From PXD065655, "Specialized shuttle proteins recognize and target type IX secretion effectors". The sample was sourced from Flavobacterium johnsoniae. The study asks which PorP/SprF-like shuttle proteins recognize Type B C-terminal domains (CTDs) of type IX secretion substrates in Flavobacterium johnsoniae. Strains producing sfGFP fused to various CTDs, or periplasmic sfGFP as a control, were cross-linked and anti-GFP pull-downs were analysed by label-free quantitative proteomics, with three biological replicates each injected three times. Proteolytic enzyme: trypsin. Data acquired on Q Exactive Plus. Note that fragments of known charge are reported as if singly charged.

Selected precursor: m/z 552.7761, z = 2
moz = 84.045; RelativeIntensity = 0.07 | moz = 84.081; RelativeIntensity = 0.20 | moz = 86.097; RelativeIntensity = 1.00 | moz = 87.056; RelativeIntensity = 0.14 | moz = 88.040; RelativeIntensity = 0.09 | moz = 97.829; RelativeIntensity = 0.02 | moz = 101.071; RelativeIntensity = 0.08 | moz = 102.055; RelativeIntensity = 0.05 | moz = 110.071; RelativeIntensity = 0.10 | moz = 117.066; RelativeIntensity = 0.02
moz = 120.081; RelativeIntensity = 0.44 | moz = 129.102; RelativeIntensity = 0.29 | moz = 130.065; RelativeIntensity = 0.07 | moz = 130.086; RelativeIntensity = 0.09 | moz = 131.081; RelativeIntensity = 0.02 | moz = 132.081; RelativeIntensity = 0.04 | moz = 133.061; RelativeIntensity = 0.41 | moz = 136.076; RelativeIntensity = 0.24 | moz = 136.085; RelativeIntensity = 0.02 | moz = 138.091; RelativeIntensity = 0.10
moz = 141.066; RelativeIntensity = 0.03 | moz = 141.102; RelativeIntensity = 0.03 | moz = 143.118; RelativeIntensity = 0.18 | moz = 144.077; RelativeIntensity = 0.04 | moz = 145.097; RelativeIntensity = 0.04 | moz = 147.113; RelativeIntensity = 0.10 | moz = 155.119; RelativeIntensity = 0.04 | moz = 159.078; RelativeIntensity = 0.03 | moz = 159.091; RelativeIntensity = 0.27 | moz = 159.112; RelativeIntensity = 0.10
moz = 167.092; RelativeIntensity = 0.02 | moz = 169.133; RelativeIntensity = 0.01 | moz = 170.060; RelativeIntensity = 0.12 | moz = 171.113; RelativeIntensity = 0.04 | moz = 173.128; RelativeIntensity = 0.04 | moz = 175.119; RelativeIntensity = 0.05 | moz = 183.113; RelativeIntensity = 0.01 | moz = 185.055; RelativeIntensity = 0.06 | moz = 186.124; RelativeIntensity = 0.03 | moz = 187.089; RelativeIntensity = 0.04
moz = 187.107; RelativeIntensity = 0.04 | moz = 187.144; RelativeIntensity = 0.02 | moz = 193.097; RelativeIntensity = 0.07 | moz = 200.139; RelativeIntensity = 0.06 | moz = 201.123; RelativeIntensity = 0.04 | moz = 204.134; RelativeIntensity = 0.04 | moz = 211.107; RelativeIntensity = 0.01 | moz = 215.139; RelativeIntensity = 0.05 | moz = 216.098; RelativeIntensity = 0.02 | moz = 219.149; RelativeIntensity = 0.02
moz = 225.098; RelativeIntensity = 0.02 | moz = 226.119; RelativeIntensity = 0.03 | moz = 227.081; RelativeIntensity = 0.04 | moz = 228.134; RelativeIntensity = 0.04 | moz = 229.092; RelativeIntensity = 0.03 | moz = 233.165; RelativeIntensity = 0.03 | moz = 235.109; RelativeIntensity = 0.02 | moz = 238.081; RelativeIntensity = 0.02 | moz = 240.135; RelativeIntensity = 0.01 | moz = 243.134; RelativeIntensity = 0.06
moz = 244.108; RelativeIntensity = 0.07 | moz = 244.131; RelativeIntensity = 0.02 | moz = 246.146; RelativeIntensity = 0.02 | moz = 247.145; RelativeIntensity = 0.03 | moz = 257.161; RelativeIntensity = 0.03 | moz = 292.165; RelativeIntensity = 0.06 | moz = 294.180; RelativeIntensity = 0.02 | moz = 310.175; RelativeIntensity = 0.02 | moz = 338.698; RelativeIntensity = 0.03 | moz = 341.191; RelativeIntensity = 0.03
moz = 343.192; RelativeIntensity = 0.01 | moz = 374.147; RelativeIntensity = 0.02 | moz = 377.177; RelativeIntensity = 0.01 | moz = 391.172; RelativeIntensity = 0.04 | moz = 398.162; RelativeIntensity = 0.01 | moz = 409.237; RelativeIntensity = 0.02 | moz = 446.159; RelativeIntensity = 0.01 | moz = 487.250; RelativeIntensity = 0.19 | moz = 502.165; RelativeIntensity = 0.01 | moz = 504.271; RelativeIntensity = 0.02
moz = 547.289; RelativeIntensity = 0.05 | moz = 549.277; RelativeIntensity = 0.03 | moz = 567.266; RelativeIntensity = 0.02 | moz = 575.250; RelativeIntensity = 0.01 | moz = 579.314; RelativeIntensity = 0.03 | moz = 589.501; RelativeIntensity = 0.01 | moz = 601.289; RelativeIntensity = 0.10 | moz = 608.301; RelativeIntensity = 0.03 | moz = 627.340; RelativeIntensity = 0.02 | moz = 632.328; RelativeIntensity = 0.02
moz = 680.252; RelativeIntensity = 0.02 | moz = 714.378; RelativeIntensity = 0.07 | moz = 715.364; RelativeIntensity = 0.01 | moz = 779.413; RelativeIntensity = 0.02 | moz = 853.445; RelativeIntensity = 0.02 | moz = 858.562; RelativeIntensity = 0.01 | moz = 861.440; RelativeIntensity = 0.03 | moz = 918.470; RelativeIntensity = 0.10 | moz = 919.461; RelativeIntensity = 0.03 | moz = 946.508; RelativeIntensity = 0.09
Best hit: WGFINPE[+57.0215]GK [very likely]
PTMs: carbamidomethylation on E7; Molecular formula: C52H73N13O14; Theoretical neutral mass: 1103.5400 Da; Precursor mass error: -2.1 ppm; Intensity explained: 48%; Cleavages seen: 8 of 8; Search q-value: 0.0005; Observed mass: 1103.538 Da; Residues whose order the peaks leave open: none
What each peak is: 86.097: imm. L/I, 120.081: imm. F, 129.102: y1-H2O, 159.091: imm. W, 84.081: imm. K-NH3, 487.250: y4, 87.056: imm. N, 918.470: y8, 147.113: y1, 601.289: y5, 130.086: y1-NH3, 244.108: b2, 714.378: y6, 187.107: y2-NH3, 204.134: y2, 391.172: b3, 861.440: y7, 186.124: y2-H2O, 244.131: y4++, 715.364: b6